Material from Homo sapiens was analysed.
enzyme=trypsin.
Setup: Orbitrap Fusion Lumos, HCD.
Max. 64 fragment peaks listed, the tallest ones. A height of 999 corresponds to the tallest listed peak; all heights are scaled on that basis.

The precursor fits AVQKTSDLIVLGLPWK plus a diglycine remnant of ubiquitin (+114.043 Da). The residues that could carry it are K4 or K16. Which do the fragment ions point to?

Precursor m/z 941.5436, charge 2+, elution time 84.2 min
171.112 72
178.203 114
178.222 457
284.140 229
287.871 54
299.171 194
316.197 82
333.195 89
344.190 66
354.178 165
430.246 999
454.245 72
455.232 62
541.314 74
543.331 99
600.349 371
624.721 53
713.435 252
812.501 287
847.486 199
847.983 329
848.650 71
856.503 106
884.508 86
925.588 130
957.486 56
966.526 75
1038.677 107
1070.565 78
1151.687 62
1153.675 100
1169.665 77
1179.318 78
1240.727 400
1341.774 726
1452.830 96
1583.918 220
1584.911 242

The modification is assigned to K4: AVQK[+114.0429]TSDLIVLGLPWK. The evidence from y(3) at 430.246, y(11) at 1240.727 and y(12) at 1341.774 fits K4 and not K16.

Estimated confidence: very strong
Peaks accounted for: [(171.11, "b(2)"), (284.14, "internal-PW"), (299.17, "b(3)"), (316.20, "internal-K[+114.0429]T-CO"), (333.20, "y(2)"), (344.19, "internal-K[+114.0429]T"), (430.25, "y(3)"), (454.25, "internal-GLPW"), (541.31, "b(4)"), (543.33, "y(4)"), (600.35, "y(5)"), (713.44, "y(6)"), (812.50, "y(7)"), (847.49, "y(14)-H2O++"), (847.98, "y(14)-NH3++"), (856.50, "y(14)++"), (925.59, "y(8)"), (957.49, "b(8)"), (1038.68, "y(9)"), (1070.57, "b(9)"), (1153.68, "y(10)"), (1169.67, "b(10)"), (1240.73, "y(11)"), (1341.77, "y(12)"), (1452.83, "b(13)"), (1583.92, "y(13)"), (1584.91, "y(13) iso1")]